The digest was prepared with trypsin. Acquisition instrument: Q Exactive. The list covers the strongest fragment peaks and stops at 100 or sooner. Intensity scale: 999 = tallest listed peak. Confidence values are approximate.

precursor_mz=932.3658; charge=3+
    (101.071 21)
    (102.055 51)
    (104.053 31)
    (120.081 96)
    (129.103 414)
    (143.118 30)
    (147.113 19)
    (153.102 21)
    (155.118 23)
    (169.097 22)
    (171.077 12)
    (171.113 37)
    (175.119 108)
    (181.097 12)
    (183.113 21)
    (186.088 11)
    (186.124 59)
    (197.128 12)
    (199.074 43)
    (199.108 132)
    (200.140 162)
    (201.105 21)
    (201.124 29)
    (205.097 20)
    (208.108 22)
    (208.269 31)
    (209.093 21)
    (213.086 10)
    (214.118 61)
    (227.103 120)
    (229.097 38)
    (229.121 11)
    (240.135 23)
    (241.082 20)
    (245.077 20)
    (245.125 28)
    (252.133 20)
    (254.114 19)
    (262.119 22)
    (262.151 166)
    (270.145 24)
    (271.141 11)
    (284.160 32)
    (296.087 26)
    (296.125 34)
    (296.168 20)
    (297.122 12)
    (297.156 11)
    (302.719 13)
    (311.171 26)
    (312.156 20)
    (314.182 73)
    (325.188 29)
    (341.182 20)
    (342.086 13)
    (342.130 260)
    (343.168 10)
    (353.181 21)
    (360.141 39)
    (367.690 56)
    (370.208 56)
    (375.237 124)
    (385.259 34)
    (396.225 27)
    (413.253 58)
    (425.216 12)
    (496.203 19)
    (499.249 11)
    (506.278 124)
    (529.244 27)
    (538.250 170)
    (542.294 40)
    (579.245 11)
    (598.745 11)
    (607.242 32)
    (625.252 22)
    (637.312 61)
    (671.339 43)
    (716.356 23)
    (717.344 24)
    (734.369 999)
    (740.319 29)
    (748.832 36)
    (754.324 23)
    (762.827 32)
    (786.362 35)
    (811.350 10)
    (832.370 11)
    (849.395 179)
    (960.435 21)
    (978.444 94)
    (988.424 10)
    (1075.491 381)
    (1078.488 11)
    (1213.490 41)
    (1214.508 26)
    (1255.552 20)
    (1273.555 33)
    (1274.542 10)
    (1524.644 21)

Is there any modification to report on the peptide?
The answer is yes: phosphorylation on S10 and phosphorylation on S13.

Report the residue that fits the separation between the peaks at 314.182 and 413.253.
Between the peaks lies a gap of 99.071, matching valine (V), for which the residue mass is 99.068.

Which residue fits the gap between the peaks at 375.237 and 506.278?
The gap equals 131.041 and corresponds to methionine (M), which has a residue mass of 131.040.

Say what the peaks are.
102.055 -> imm E | 104.053 -> imm M | 175.119 -> y1 | 183.113 -> b2-NH3 | 186.124 -> int NV-CO | 199.108 -> int EP-CO | 200.140 -> b2 | 201.124 -> int LS | 209.093 -> int EP-H2O | 213.086 -> int DP | 214.118 -> int NV | 227.103 -> int EP | 245.077 -> int ED | 245.125 -> y2-NH3 | 262.151 -> y2 | 296.168 -> b3-H2O | 297.156 -> b3-NH3 | 314.182 -> b3 | 342.130 -> int PED | 360.141 -> int PMM | 367.690 -> y6^2 | 375.237 -> y3 | 385.259 -> a4 | 396.225 -> b4-NH3 | 413.253 -> b4 | 506.278 -> y4 | 529.244 -> y9-H2O^2 | 538.250 -> y9^2 | 542.294 -> b5 | 637.312 -> y5 | 671.339 -> b6 | 716.356 -> y6-H2O | 717.344 -> y6-NH3 | 734.369 -> y6 | 786.362 -> b7 | 832.370 -> y7-NH3 | 849.395 -> y7 | 960.435 -> y8-H2O | 978.444 -> y8 | 1075.491 -> y9 | 1213.490 -> b11-H3PO4 | 1273.555 -> y11-H3PO4

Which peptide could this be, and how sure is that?
AKNVEEDNES[+79.9663]DLS[+79.9663]EPEDPMMLSR
How sure: very high
Could also be: none close

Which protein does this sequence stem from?
Zuotin (NCU03009, Q1K934), residues 70 to 92.

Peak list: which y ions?
y1, y2, y3, y4, y5, y6, y7, y8 and y9.